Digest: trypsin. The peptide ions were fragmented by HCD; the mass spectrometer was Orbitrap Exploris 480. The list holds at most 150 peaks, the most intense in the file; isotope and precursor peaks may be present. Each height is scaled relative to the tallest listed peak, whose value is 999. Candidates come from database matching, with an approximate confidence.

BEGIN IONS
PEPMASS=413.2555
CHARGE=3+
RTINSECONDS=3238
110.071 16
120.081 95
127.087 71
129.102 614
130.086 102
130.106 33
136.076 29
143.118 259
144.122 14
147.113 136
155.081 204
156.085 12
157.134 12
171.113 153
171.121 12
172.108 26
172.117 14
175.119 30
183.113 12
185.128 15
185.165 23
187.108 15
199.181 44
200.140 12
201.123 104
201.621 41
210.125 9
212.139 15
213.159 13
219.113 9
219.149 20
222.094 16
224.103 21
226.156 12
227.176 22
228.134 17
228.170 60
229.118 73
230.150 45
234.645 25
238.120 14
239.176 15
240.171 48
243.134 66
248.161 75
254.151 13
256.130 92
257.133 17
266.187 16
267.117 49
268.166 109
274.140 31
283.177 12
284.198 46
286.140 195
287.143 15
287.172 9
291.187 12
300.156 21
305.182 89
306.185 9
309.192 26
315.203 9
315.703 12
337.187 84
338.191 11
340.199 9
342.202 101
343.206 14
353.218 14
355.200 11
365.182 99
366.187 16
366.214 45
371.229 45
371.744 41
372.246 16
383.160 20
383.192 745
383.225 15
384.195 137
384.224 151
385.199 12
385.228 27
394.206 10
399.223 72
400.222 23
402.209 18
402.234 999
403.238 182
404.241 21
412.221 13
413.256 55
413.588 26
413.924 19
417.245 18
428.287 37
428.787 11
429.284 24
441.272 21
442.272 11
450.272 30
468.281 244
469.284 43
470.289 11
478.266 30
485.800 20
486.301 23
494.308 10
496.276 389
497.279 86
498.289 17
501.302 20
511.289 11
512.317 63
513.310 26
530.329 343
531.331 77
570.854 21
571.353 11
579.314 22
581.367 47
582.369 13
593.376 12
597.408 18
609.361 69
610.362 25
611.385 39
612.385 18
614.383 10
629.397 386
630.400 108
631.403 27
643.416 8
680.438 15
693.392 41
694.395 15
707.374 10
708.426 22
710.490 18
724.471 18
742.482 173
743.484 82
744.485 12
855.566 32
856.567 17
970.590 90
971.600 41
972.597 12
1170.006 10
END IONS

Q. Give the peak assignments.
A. 147.113 y1; 248.161 y2; 305.182 y3; 402.234 y4; 201.621 y4++; 530.329 y5; 629.397 y6; 315.203 y6++; 742.482 y7; 371.744 y7++; 855.566 y8; 428.287 y8++; 970.590 y9; 485.800 y9++; 570.854 y11++; 155.081 b2; 268.166 b3; 383.192 b4; 496.276 b5; 609.361 b6; 708.426 b7; 129.102 y1-H2O; 130.086 y1-NH3; 230.150 y2-H2O; 287.172 y3-H2O; 384.224 y4-H2O; 512.317 y5-H2O; 611.385 y6-H2O; 724.471 y7-H2O; 365.182 b4-H2O; 478.266 b5-H2O; 127.087 a2; 240.171 a3; 355.200 a4; 468.281 a5; 581.367 a6; 680.438 a7; 413.256 prec+++; 143.118 int GI-CO; 171.113 int GI; 185.165 int IV-CO; 199.181 int II-CO; 201.123 int ID-CO; 213.159 int IV; 226.156 int KP; 227.176 int II; 228.170 int VK; 229.118 int ID; 238.120 int PGT-H2O; 256.130 int PGT; 283.177 int KPG; 286.140 int GID; 342.202 int IDI; 399.223 int GIDI; 441.272 int DIIV; 130.106 y1-H2O isotope; 144.122 int GI-CO isotope; 156.085 b2 isotope; 172.117 int GI isotope; 257.133 int PGT isotope; 287.143 int GID isotope; 306.185 y3 isotope; 343.206 int IDI isotope; 366.187 b4-H2O isotope; 372.246 y7++ isotope; 384.195 b4 isotope; 385.199 b4 2nd isotope; 385.228 y4-H2O isotope; 403.238 y4 isotope; 404.241 y4 2nd isotope; 413.588 prec+++ isotope; 413.924 prec+++ 2nd isotope; 428.787 y8++ isotope; 442.272 int DIIV isotope; 469.284 a5 isotope; 470.289 a5 2nd isotope; 486.301 y9++ isotope; 497.279 b5 isotope; 531.331 y5 isotope; 571.353 y11++ isotope; 582.369 a6 isotope; 610.362 b6 isotope; 612.385 y6-H2O isotope; 630.400 y6 isotope; 631.403 y6 2nd isotope; 743.484 y7 isotope; 744.485 y7 2nd isotope; 856.567 y8 isotope; 971.600 y9 isotope; 972.597 y9 2nd isotope

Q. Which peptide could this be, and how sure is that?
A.
  PGIDIIVKPGTK (very strong)

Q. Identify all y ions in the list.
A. y1, y2, y3, y4, y5, y6, y7, y8, y9 and y11.

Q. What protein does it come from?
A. ABC transporter permease (GQ588_05130, A0A857DHV1), residues 50 to 61.